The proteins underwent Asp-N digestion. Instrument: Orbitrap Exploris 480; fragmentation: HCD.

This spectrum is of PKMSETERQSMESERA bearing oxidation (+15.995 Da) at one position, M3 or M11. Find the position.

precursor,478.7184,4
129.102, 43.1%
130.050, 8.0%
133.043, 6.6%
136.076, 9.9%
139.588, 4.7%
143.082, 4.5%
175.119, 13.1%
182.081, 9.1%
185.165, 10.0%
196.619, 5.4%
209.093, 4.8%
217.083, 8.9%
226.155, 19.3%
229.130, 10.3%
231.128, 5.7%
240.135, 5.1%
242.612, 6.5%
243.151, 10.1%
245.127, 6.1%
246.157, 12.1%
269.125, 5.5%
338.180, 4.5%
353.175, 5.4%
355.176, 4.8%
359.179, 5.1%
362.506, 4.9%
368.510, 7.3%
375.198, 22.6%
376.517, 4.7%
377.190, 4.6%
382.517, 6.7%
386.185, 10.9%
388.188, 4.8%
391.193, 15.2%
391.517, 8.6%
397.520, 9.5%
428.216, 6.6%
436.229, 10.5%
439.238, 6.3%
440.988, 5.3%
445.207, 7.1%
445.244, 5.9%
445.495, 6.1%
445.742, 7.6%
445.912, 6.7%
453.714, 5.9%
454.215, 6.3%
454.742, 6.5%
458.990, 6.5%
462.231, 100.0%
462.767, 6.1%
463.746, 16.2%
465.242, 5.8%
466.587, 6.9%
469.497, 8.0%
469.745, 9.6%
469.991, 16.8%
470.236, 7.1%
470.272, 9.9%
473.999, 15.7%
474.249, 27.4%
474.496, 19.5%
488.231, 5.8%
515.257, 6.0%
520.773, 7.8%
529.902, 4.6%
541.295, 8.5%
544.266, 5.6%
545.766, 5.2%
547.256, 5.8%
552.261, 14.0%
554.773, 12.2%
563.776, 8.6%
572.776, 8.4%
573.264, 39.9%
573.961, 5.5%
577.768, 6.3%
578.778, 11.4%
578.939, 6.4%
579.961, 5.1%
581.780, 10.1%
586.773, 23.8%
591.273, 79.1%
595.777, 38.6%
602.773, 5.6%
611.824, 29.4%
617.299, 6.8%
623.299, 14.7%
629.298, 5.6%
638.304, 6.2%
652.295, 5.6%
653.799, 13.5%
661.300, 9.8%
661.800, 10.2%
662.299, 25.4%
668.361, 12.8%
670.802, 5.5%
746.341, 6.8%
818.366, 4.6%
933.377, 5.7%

site: M3 | peptide: PKM(ox)SETERQSMESERA. The ions b9++ at 552.261, b10++ at 595.777 and y11++ at 662.299 fit M3 and not M11.

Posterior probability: 0.99
Marked peaks: [(246.157, "y2+"), (375.198, "y3+"), (462.231, "y4+"), (591.273, "y5+"), (547.256, "y9++"), (662.299, "y11++"), (226.155, "b2+"), (488.231, "b8++"), (552.261, "b9++"), (368.510, "b9+++"), (595.777, "b10++"), (397.520, "b10+++"), (661.300, "b11++"), (229.130, "y2-NH3+"), (445.207, "y4-NH3+"), (573.264, "y5-H2O+"), (602.773, "y10-H2O++"), (355.176, "b3-H2O+"), (586.773, "b10-H2O++"), (652.295, "b11-H2O++"), (515.257, "int TERQ"), (661.800, "b11++ isotope")]